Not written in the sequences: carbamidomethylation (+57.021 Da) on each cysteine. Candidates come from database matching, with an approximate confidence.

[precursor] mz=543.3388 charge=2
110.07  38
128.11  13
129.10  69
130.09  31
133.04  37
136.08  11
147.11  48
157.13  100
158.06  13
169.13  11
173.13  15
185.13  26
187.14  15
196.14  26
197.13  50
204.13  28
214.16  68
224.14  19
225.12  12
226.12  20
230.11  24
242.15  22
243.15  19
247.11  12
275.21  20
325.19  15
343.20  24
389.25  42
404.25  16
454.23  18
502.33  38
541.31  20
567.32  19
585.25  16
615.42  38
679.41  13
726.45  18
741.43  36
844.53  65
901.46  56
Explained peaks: [(129.10, "y1-H2O"), (130.09, "y1-NH3"), (147.11, "y1"), (214.16, "a2"), (224.14, "b2-H2O"), (225.12, "b2-NH3"), (230.11, "TQ internal"), (242.15, "b2"), (243.15, "NK internal"), (275.21, "y2"), (325.19, "b3-H2O"), (343.20, "b3"), (389.25, "y3"), (454.23, "b4-NH3"), (502.33, "y4"), (615.42, "y5"), (679.41, "b6-H2O"), (726.45, "y6-NH3"), (844.53, "y7")]
Candidate sequences:
#1 QLTQLINKK	99%
Mods: none
Elemental formula: C48H88N14O14
Protein: Thyroid receptor-interacting protein 11 (TRIP11, Q15643)
Organism: Homo sapiens
Precursor neutral mass: 1084.663 Da

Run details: organism=Homo sapiens. Conditions of this sample: strain: HEK293T; material: cells; method: Q Exactive, data-dependent MS/MS. Proteolytic enzyme: trypsin. Fragmentation: HCD.